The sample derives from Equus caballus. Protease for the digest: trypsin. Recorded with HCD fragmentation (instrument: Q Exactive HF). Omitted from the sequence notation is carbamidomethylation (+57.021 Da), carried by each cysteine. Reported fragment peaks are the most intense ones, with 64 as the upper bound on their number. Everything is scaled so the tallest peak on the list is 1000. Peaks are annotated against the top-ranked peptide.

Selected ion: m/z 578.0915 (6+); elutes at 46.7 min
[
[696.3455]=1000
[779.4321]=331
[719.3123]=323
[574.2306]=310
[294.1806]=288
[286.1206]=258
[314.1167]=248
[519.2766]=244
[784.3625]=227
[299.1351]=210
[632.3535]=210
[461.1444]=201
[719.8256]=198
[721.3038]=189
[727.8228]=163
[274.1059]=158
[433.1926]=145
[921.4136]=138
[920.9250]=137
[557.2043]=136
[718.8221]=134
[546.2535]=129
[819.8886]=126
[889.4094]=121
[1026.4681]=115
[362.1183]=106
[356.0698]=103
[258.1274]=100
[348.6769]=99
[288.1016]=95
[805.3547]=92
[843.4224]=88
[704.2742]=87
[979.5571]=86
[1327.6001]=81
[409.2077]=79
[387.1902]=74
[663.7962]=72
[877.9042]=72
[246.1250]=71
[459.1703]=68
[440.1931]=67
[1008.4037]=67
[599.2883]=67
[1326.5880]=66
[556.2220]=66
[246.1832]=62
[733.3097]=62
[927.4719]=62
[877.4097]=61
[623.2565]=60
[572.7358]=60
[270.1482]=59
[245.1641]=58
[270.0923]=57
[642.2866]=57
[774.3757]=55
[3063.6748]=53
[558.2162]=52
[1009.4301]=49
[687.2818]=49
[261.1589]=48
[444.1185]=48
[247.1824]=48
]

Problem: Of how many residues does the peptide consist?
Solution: Residues: 29.

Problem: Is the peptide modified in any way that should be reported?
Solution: No reportable modification.

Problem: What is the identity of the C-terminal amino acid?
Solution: K (lysine).

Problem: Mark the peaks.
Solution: 294.18 (y2), 409.21 (y3), 774.38 (y6), 889.41 (y7), 1026.47 (y8), 1326.59 (y10), 663.80 (y10++), 727.82 (y11++), 784.36 (y12++), 819.89 (y13++), 877.41 (y14++), 920.93 (y15++), 461.14 (b4), 574.23 (b5), 721.30 (b6), 1009.43 (y8-NH3), 718.82 (y11-H2O++), 719.31 (y11-NH3++), 444.12 (b4-NH3), 556.22 (b5-H2O), 557.20 (b5-NH3), 704.27 (b6-NH3), 1008.40 (b9-H2O), 274.11 (internal SDA), 299.14 (internal PNS), 387.19 (internal SDAI), 877.90 (y14++ isotope), 1327.60 (y10 isotope)

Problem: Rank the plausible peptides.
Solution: CGENLFMSSIPNSWSDAIQNWHDEVHDFK
Reliability: confident

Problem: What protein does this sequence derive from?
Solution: Cysteine-rich secretory protein 3 (CRISP3, O19010), residues 96 to 124; the same sequence is also encoded elsewhere (other genes: 1).

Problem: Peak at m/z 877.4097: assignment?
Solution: Ion y14++ is the peak at m/z 877.4097: the last 14 residues (DAIQNWHDEVHDFK), charge 2+.

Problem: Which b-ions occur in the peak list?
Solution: b4, b5 and b6.

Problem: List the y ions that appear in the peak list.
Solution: y2, y3, y6, y7, y8, y10, y11, y12, y13, y14 and y15.